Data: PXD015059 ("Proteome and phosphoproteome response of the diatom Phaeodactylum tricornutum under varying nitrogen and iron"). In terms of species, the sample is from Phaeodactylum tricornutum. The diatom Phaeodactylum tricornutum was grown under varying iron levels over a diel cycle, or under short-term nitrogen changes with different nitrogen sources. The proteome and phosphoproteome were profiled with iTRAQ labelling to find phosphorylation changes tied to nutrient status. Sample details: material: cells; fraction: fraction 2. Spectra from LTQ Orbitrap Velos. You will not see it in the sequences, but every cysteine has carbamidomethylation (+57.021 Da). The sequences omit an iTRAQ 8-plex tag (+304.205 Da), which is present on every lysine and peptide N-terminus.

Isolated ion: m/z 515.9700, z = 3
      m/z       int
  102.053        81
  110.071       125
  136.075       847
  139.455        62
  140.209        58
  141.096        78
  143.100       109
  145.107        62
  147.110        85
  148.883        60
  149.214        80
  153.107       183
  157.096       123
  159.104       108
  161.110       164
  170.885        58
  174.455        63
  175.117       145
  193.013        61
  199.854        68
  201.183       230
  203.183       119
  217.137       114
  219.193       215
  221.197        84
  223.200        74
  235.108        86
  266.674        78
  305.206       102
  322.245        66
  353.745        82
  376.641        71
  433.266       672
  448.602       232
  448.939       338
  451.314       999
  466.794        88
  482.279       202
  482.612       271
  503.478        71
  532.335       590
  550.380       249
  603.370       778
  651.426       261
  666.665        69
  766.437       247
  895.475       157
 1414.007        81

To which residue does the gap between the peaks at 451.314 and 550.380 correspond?
Gap: 99.066 | Match: valine (V) | Residue mass: 99.068

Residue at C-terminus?
K, lysine.

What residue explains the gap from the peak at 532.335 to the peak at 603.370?
The residue matching the gap of 71.035 is alanine (A), residue mass 71.037.

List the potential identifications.
QVAYETVK (prob. 99%)

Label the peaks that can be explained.
102.053 -> immonium E, 136.075 -> immonium Y, 235.108 -> int. AY, 305.206 -> whole tag, 433.266 -> b_1+, 451.314 -> y_1+, 532.335 -> b_2+, 550.380 -> y_2+, 603.370 -> b_3+, 651.426 -> y_3+, 766.437 -> b_4+, 895.475 -> b_5+

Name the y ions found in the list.
y1, y2 and y3.

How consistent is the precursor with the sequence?
Against the calculated m/z of 515.9747, the error is -9.2 ppm.

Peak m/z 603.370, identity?
The peak at m/z 603.370 comes from b_3+, that is, the first 3 residues (QVA), charge 1+.

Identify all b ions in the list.
b1, b2, b3, b4 and b5.